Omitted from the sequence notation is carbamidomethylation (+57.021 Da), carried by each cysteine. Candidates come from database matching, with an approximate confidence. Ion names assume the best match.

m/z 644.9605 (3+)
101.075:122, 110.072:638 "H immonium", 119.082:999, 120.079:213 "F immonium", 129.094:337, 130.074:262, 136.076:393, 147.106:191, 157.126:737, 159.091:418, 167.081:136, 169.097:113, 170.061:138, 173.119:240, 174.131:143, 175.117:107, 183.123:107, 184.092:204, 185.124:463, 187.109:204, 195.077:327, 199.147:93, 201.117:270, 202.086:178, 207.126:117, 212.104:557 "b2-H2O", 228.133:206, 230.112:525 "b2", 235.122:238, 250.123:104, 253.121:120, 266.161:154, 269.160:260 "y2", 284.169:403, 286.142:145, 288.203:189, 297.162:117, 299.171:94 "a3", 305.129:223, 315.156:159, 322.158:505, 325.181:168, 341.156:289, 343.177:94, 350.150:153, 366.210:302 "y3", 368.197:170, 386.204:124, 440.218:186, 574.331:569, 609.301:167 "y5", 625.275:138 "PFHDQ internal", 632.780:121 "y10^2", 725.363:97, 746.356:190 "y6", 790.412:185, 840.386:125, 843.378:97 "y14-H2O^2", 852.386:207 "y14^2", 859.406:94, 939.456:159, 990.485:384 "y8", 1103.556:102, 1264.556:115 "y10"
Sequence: TQPNLDNCPFHDQPHL 0.90
PTMs: only the fixed ones | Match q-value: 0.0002 | Protein match: Cystatin-C (CST3, P01034) | Location: 102-117 | Neutral mass: 1931.860 Da

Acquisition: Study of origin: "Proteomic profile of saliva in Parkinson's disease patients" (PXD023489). Material from Homo sapiens was analysed. Conditions of this sample: material: saliva. The protease used was trypsin. Mass spectrometer: Q Exactive.